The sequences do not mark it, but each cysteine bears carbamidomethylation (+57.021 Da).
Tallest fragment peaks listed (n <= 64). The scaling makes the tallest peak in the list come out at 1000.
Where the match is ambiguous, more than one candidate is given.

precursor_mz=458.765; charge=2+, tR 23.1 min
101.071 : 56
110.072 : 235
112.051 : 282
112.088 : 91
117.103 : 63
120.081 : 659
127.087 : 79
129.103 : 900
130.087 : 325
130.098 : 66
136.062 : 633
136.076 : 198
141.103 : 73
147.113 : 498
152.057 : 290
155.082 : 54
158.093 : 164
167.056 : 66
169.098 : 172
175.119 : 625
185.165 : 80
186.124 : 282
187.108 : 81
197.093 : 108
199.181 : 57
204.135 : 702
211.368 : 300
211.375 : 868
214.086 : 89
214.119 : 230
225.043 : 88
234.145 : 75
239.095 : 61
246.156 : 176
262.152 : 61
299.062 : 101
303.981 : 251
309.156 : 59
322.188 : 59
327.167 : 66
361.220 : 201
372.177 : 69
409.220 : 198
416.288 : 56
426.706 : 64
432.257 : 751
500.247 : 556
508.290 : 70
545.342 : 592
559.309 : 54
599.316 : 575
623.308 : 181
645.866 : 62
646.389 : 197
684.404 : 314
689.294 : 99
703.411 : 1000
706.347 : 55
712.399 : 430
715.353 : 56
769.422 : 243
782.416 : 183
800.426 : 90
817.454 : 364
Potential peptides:
  VNGTLAVSR (confidence 99%)
PTMs: none
Bonds covered: 8 of 8
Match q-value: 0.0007
Protein match: Protein phosphatase 1F (Ppm1f, Q8CGA0)
Location: 315-323
Neutral mass: 915.515 Da
Order not fixed by the main ion series: none
Fragment ions: 175.119: y_1; 262.152: y_2; 361.220: y_3; 432.257: y_4; 545.342: y_5; 646.389: y_6; 703.411: y_7; 817.454: y_8; 214.119: b_2; 158.093: y_1-17; 800.426: y_8-17; 197.093: b_2-17; 186.124: a_2; 112.088: imm. R-17

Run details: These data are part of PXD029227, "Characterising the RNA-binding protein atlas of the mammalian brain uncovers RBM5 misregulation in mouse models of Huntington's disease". Material from Mus musculus was analysed. Sample conditions: material: brain hemisphere dissociated cells; genotype: wild type (R6/2 littermate); treatment: UV cross-linked (254 nm); extract: oligo(dT) pull-down of RNA-bound peptides; method: Q Exactive HF, C18 nanoLC, DDA. Proteins were proteolysed with trypsin. Fragment ions were generated by HCD.